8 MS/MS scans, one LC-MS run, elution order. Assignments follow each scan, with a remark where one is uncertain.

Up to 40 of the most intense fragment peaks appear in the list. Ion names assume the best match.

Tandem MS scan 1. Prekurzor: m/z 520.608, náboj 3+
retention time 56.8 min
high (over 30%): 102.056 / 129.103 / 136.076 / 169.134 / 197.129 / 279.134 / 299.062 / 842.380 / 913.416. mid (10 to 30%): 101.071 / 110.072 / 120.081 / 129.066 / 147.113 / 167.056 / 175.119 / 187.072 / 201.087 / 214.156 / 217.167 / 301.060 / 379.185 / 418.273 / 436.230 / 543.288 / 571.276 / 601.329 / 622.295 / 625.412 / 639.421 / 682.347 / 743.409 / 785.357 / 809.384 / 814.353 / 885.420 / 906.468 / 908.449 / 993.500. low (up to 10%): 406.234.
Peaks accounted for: 101.071 is imm(Q); 102.056 is imm(E); 110.072 is imm(H); 169.134 is a(2)+; 175.119 is y(1)+; 197.129 is b(2)+; 571.276 is y(4)+; 682.347 is y(11)++; 809.384 is y(6)+; 908.449 is y(7)+
Sequences that fit:
* PVEVQVVTHHMQR (prob. 0.70)

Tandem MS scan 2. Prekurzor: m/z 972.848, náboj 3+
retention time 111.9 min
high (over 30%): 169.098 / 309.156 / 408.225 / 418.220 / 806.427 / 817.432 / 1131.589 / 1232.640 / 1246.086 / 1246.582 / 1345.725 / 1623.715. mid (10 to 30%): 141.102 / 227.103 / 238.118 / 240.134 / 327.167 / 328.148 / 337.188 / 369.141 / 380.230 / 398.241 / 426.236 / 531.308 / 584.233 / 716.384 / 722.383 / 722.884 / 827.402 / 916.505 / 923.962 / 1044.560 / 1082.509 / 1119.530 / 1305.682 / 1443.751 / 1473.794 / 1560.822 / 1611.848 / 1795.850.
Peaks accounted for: 722.383 is y(14)++; 722.884 is y(14)++ isotope; 806.427 is y(16)++; 1119.530 is y(11)+; 1305.682 is b(12)+; 1443.751 is y(14)+; 1473.794 is b(14)+; 1611.848 is y(16)+
Sequences that fit:
* IPEPVKN[Deamidated]QAPMVPAPVKDEGPMVSASVK (prob. 0.40)
* IPEPVKNQ[Deamidated]APMVPAPVKDEGPMVSASVK (prob. 0.10)

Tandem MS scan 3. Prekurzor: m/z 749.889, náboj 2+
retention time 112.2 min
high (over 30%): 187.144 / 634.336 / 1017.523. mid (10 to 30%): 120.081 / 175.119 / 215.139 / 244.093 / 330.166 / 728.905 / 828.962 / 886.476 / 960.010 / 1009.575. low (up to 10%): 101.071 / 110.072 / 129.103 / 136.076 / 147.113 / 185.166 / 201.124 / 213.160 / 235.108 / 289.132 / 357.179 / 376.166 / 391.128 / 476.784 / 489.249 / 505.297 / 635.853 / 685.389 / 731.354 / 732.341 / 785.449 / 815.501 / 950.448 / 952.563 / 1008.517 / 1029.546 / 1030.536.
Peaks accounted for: 110.072 is imm(H); 175.119 is y(1)+; 391.128 is b(4)+; 476.784 is y(8)++; 505.297 is y(9)++; 815.501 is y(7)+; 952.563 is y(8)+; 1009.575 is y(9)+
Sequences that fit:
* ATDCVGHDVVTLLR (prob. 0.90)
Molecular formula: C63H107N19O21S
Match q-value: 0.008

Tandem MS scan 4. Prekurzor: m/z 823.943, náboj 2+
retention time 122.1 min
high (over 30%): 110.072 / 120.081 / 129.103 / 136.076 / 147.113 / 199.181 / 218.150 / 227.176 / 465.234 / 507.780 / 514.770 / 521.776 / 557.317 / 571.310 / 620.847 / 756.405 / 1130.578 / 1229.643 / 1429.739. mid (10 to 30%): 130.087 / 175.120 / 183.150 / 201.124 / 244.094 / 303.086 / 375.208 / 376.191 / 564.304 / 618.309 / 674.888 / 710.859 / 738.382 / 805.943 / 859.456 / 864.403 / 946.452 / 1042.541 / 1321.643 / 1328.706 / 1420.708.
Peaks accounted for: 129.103 is y(1)-H2O+; 130.087 is y(1)-NH3+; 136.076 is imm(Y); 147.113 is y(1)+; 199.181 is a(2)+; 201.124 is y(2)-NH3+; 218.150 is y(2)+; 227.176 is b(2)+; 710.859 is y(13)++; 1321.643 is y(12)+; 1420.708 is y(13)+; 1429.739 is b(13)+
Sequences that fit:
* LIVGLMRPPAYCDAK (prob. 0.90)
Molecular formula: C74H123N19O19S2
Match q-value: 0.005

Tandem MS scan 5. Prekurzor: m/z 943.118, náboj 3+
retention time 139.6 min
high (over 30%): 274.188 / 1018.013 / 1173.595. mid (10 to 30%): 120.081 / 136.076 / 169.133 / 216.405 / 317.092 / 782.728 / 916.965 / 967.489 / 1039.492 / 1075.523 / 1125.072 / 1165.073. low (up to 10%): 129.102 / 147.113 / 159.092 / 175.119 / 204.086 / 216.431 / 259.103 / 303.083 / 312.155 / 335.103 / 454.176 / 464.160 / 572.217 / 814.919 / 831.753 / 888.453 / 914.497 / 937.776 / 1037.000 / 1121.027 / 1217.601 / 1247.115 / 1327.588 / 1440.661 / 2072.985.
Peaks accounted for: 120.081 is imm(F); 136.076 is imm(Y); 175.119 is y(1)+; 274.188 is y(2)+; 312.155 is internal-PVD; 317.092 is b(3)-H2O+; 335.103 is b(3)+; 464.160 is b(4)-H2O+; 814.919 is y(14)++; 831.753 is y(22)+++; 888.453 is y(15)++; 916.965 is y(16)++; 967.489 is y(17)++; 1018.013 is y(18)++; 1075.523 is y(19)++; 1125.072 is y(20)++; 1165.073 is y(21)-NH3++; 1173.595 is y(21)++; 1247.115 is y(22)++
Sequences that fit:
* SSC[Carbamidomethyl]FPVDTTGFC[Carbamidomethyl]LHSAIYAARPDVR (prob. 0.90)
Molecular formula: C123H187N35O38S2
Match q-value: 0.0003

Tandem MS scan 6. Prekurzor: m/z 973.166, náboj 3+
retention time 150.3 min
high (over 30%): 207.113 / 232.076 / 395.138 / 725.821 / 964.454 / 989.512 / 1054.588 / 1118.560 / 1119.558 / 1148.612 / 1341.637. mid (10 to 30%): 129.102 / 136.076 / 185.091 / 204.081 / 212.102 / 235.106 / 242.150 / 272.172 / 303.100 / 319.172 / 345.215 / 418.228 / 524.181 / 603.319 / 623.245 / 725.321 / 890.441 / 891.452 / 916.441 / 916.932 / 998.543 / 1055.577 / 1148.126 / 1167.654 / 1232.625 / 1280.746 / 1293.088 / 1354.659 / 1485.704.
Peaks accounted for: 129.102 is y(1)-H2O+; 136.076 is imm(Y); 204.081 is a(2)+; 232.076 is b(2)+; 345.215 is y(3)+; 395.138 is b(3)+; 524.181 is b(4)+; 623.245 is b(5)+; 1054.588 is y(10)+; 1148.126 is y(21)++; 1167.654 is y(11)+; 1280.746 is y(12)+
Sequences that fit:
* C[Carbamidomethyl]AYEVTQAN[Deamidated]GKWEVLIGSTHILTPTK (prob. 0.75)

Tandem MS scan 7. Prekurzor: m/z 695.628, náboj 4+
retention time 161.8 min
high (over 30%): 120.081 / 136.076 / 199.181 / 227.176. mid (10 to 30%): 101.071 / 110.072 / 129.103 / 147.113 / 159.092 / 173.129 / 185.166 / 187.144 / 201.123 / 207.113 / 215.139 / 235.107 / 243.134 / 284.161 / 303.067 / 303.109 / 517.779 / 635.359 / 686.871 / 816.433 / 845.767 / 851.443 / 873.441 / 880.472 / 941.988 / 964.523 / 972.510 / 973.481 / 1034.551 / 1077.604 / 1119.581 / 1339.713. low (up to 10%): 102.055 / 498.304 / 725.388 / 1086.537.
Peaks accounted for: 101.071 is imm(Q); 102.055 is imm(E); 110.072 is imm(H); 120.081 is imm(F); 129.103 is y(1)-H2O+; 147.113 is y(1)+; 173.129 is internal-IS-CO; 187.144 is internal-TL-CO; 199.181 is a(2)+; 201.123 is internal-IS; 215.139 is internal-TL; 227.176 is b(2)+; 243.134 is internal-EI; 498.304 is y(4)+; 635.359 is y(5)+; 851.443 is b(15)++; 964.523 is y(8)+; 1077.604 is y(9)+
Sequences that fit:
* IISTLANKNDEIQNFIDTLHHTLK picked at isotope +1 (prob. 0.90)
Molecular formula: C123H200N34O39
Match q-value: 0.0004

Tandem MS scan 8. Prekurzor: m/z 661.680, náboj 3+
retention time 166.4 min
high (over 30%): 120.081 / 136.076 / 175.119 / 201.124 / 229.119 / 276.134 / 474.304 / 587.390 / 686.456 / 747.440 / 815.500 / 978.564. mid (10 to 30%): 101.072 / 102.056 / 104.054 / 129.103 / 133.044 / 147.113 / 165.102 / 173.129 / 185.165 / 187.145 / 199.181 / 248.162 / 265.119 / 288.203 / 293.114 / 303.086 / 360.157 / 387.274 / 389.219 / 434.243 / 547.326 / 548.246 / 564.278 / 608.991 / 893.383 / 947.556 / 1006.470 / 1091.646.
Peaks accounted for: 102.056 is imm(E); 104.054 is imm(M); 129.103 is y(1)-H2O+; 147.113 is y(1)+; 201.124 is a(2)+; 229.119 is b(2)+; 248.162 is y(2)+; 360.157 is b(3)+; 434.243 is y(3)+; 547.326 is y(4)+; 747.440 is y(6)+; 947.556 is y(8)+
Sequences that fit:
* DLMVTASSETSISLIWTK picked at isotope +1 (prob. 0.90)
Molecular formula: C87H144N20O30S
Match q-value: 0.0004

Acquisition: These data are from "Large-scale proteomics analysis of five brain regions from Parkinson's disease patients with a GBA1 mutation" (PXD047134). Species sampled: Homo sapiens. The sample: material: brain tissue; clinical group: idiopathic Parkinson's disease. Protease: trypsin. How were the spectra acquired? On Q Exactive HF, using HCD.